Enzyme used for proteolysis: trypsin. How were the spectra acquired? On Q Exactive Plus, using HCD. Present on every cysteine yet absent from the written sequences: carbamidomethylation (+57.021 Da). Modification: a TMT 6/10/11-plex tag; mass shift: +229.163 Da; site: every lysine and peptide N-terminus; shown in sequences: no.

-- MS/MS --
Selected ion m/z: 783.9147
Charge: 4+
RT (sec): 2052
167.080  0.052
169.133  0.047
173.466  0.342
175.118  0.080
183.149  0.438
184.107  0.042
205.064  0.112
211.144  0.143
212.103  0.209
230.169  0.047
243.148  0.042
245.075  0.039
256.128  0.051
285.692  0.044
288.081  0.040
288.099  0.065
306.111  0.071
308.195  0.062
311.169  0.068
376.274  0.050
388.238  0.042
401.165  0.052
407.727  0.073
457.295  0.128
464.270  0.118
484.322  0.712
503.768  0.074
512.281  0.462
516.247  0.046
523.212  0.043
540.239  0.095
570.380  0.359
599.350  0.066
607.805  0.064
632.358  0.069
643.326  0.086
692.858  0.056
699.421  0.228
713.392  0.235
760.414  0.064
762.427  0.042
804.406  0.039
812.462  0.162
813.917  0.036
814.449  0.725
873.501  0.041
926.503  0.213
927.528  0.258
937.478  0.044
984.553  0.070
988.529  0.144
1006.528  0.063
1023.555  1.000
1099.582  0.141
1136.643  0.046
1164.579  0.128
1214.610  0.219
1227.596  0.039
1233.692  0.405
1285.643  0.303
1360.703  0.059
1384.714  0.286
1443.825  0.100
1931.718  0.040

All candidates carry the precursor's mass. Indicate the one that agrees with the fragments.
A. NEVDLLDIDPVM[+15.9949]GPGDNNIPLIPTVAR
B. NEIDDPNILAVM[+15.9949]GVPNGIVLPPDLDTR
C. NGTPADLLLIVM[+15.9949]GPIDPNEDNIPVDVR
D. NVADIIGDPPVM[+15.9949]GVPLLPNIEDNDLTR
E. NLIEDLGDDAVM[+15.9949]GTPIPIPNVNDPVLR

The answer is E. Matching b and y ions: 1 for A, 2 for B, 2 for C, 1 for D and 21 for E.

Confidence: firm
Peaks accounted for:
175.118  y(1)
183.149  internal PI-CO
184.107  internal PN-CO
205.064  internal M[+15.9949]G
211.144  internal PI
212.103  internal PN
230.169  tag ion
245.075  internal ED
256.128  internal GTP
288.081  internal GDD
288.099  internal M[+15.9949]GT-H2O
306.111  internal M[+15.9949]GT
308.195  internal PIP
311.169  internal PNV
401.165  internal DLGD
457.295  b(2)
484.322  y(4)
503.768  y(9)-NH3++
512.281  y(9)++
540.239  internal PNVND
570.380  b(3)
599.350  y(5)
699.421  b(4)
713.392  y(6)
812.462  y(7)
814.449  b(5)
926.503  y(8)
927.528  b(6)
984.553  b(7)
1006.528  y(9)-NH3
1023.555  y(9)
1099.582  b(8)
1136.643  y(10)
1214.610  b(9)
1233.692  y(11)
1285.643  b(10)
1384.714  b(11)
1443.825  y(13)